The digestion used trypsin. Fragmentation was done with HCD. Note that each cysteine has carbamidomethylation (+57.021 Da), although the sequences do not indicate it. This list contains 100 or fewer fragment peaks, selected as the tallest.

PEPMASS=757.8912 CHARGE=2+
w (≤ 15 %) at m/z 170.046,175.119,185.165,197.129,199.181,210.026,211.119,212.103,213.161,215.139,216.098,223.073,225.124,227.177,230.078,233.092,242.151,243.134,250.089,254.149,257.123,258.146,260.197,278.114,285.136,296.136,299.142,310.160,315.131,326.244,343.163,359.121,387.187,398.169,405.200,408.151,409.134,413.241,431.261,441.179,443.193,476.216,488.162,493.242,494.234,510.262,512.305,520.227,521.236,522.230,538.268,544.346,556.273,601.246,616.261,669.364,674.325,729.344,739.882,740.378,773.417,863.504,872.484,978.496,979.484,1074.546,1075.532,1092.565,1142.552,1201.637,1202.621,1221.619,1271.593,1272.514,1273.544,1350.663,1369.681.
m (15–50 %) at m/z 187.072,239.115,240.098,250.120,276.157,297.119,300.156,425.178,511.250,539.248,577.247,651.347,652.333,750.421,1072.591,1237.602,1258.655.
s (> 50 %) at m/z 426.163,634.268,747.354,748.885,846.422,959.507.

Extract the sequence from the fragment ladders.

Precursor m/z 757.8912, charge 2+, neutral mass 1513.768 Da.

From a start of water plus a proton (19.018), the y ions read from the C-terminal end:
y2 276.157: +257.139 = possibly E + K, or R + T (order not shown)
y3 405.200: +129.043 = E
y4 520.227: +115.027 = D
y5 577.247: +57.020 = G
y6 634.268: +57.021 = G
y7 747.354: +113.086 = L/I
y8 846.422: +99.068 = V
y9 959.507: +113.085 = L/I
y10 1072.591: +113.084 = L/I
y11 1201.637: +129.046 = E
y12 1258.655: +57.018 = G
Difference between MH+ and the last y ion: 256.12 = maybe Q + Q

Start at 1.007 (a proton) and follow the b series from the N-terminus:
b2 257.123: +256.116 = maybe Q + Q
b? 443.193: +186.070 = possibly W, or A + D, or E + G (order not shown)
b? 556.273: +113.080 = L/I
b? 669.364: +113.091 = L/I

The steps fix <256.116>GELLVLGGDE<257.139>, where a mass stands for residues that they leave open. Mass does not tell L from I, so L stands for either.

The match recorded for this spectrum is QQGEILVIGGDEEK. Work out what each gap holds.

256.116: QQ, 256.117 by calculation
257.139: EK, 257.138 by calculation
The peptide's calculated mass is 1513.762 Da.

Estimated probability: 99%
Interpreted peaks:
- 185.17: internal LV-CO
- 187.07: internal GE
- 199.18: internal IL-CO
- 213.16: internal LV
- 215.14: internal EI-CO
- 225.12: internal EI-H2O
- 227.18: internal IL
- 230.08: internal GGD
- 239.12: b(2)-H2O
- 240.10: b(2)-NH3
- 243.13: internal EI
- 257.12: b(2)
- 258.15: y(2)-H2O
- 276.16: y(2)
- 296.14: b(3)-H2O
- 297.12: b(3)-NH3
- 300.16: internal GEI
- 315.13: internal QGE
- 326.24: internal ILV
- 343.16: internal IGGD
- 359.12: internal GGDE
- 387.19: y(3)-H2O
- 405.20: y(3)
- 413.24: internal GEIL
- 425.18: b(4)-H2O
- 426.16: b(4)-NH3
- 443.19: b(4)
- 520.23: y(4)
- 538.27: b(5)-H2O
- 539.25: b(5)-NH3
- 556.27: b(5)
- 577.25: y(5)
- 616.26: y(6)-H2O
- 634.27: y(6)
- 651.35: b(6)-H2O
- 652.33: b(6)-NH3
- 669.36: b(6)
- 729.34: y(7)-H2O
- 747.35: y(7)
- 748.89: precursor-H2O^2
- 750.42: b(7)-H2O
- 846.42: y(8)
- 863.50: b(8)-H2O
- 959.51: y(9)
- 1072.59: y(10)
- 1092.57: b(11)-H2O
- 1201.64: y(11)
- 1221.62: b(12)-H2O
- 1258.66: y(12)
- 1350.66: b(13)-H2O
- 1369.68: y(13)-NH3
Another precursor seems to contribute: NYYDSVNDLGNIK, 2+, precursor 757.86. Ions: y(2) 260.20, b(2) 278.11, y(4) 431.26, b(3) 441.18, y(5) 544.35, y(7) 773.42, y(8) 872.48, y(10) 1074.55, y(11) 1237.60